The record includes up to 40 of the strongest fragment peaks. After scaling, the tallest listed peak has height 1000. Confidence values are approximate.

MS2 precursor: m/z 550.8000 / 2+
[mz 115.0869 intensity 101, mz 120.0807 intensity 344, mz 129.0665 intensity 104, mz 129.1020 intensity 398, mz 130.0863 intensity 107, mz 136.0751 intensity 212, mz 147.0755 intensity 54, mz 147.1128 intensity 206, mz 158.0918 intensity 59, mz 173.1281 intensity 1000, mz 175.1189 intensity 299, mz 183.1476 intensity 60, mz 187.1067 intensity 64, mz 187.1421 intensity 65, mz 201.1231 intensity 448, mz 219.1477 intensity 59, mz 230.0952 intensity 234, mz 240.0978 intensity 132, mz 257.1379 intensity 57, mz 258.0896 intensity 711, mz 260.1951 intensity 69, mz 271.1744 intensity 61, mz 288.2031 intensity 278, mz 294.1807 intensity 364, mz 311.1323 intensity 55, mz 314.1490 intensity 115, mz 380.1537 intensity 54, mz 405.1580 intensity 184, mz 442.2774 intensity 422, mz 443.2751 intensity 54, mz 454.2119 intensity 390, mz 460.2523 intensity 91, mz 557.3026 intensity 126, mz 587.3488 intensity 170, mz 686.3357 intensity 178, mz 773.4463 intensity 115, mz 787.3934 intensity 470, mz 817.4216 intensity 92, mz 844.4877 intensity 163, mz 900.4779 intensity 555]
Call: TVLTEDGPIR (secure)
Elemental formula: C47H81N13O17 | Monoisotopic mass: 1099.5873 Da | Precursor error: -1.7 ppm | Matched intensity: 43% | Bond coverage: 6 of 9 | Source protein: Mutator family transposase (tnpA, Q1LL29) | Location: 80-89 | Organism: Cupriavidus metallidurans | Measured neutral mass: 1099.585 Da
Fragment matches:
175.1189  y1
288.2031  y2
442.2774  y4
557.3026  y5
787.3934  y7
900.4779  y8
201.1231  b2
158.0918  y1-NH3
271.1744  y2-NH3
173.1281  a2

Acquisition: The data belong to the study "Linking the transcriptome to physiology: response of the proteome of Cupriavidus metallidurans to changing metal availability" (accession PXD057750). The sample was sourced from Cupriavidus metallidurans CH34. Recorded for this sample: medium: Tris-buffered mineral salt medium with sodium gluconate. Enzyme: trypsin. The measurements used Orbitrap Exploris 480 as the mass spectrometer and HCD for fragmentation.